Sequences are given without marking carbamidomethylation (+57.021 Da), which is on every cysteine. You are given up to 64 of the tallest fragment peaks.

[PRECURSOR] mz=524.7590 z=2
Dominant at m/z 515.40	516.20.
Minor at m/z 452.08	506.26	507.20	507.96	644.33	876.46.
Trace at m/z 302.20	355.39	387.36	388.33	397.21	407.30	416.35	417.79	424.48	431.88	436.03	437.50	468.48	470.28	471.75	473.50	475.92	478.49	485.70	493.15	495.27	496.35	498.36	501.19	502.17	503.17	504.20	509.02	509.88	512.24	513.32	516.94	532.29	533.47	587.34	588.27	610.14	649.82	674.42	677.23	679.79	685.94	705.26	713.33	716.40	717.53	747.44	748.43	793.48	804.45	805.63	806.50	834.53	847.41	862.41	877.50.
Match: [+42.0106]-EKDTAGVMR
Est. probability: 40%
Runners-up: GAKDCVEAAK, 5%
Different peptides fit this precursor.
Peak labels for the leading candidate: 587.34 [b5], 644.33 [b6], 397.21 [b3-H2O], 498.36 [b4-H2O], 515.40 [parent-H2O++]

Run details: The sample originates from Mus musculus. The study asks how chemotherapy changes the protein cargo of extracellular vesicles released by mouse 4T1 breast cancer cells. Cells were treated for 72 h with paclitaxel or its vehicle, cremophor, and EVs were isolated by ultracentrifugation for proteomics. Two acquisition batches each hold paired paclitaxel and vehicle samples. Sample details: strain: 4T1; material: extracellular vesicles; treatment: paclitaxel; time: 72 h; medium: EV-depleted medium with 5% FBS. MS used: LTQ Orbitrap Elite. Fragment m/z values are accurate only to about 0.5.